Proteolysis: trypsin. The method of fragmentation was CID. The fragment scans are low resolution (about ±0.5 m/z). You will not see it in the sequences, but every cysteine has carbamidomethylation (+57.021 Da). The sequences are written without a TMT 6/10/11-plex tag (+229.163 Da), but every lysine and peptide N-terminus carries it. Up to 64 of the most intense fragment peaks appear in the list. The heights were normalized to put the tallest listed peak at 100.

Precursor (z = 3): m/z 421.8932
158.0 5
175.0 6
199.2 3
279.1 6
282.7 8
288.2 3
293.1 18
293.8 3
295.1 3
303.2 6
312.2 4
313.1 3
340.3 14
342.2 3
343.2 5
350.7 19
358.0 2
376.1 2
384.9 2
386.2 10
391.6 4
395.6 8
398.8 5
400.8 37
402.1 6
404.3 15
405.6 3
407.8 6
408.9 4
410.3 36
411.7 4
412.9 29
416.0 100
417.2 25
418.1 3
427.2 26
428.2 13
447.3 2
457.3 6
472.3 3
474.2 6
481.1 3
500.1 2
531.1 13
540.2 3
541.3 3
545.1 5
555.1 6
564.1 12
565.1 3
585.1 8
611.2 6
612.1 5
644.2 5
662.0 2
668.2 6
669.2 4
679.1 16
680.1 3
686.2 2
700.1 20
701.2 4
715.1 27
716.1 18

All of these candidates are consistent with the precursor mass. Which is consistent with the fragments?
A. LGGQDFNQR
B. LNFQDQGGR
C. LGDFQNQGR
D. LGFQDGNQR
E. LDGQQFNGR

A
The b and y ions that match come to 12 for A, 5 for B, 4 for C, 6 for D and 2 for E.

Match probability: 99%
Annotation:
416.0,p-H2O+++
700.1,b5
350.7,b5++
293.1,b4++
679.1,y5
404.3,y6++
340.3,y5++
564.1,y4
585.1,b4
282.7,y4++
457.3,b3
175.0,y1
343.2,b1
701.2,b5 iso1
680.1,y5 iso1
565.1,y4 iso1